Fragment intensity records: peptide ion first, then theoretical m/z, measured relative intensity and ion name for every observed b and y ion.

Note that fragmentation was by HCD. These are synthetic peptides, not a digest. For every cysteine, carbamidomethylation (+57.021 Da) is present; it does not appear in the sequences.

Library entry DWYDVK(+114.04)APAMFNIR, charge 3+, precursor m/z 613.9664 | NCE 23
175.119 40 y1
275.161 10 y4++
288.203 30 y2
302.114 579 b2
340.681 30 y5++
402.246 60 y3
424.726 649 y7++
460.245 150 y8++
461.209 20 b6++
465.177 70 b3
496.727 30 b7++
545.254 30 b8++
549.314 170 y4
580.204 140 b4
580.772 50 b9++
581.313 290 y9++
630.848 200 y10++
646.292 20 b10++
679.272 160 b5
688.361 300 y11++
751.392 130 y6
769.893 999 y12++
848.445 549 y7
862.932 90 y13++
919.482 160 y8
921.410 50 b6
992.447 110 b7
1160.537 30 b9

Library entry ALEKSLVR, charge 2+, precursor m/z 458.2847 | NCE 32
175.119 170 y1
185.128 330 b2
274.187 50 y2
301.703 90 y5++
314.171 30 b3
366.224 100 y6++
387.271 90 y3
422.766 240 y7++
474.303 759 y4
529.298 20 b5
602.398 709 y5
642.382 10 b6
731.441 999 y6
844.525 60 y7

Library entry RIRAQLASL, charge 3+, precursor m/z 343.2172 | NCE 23
132.102 170 y1
219.134 80 y2
313.198 70 b5++
369.740 130 b6++
405.259 460 b7++
448.775 999 b8++

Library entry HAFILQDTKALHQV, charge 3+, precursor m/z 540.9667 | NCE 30
118.086 111 y1
209.103 999 b2
246.145 361 y2
291.674 111 b5++
348.214 83 y6++
355.703 55 b6++
356.172 389 b3
383.204 278 y3
398.737 555 y7++
456.251 55 y8++
469.256 777 b4
496.288 139 y4
520.280 111 y9++
563.306 111 b10++
567.325 389 y5
576.822 166 y10++
582.340 472 b5
619.848 139 b11++
633.364 83 y11++
688.378 916 b12++
695.420 166 y6
706.898 389 y12++
710.398 139 b6
742.417 166 y13++
796.468 139 y7
825.425 361 b7
911.495 278 y8
926.473 83 b8
1039.553 83 y9
1152.637 83 y10
1238.689 83 b11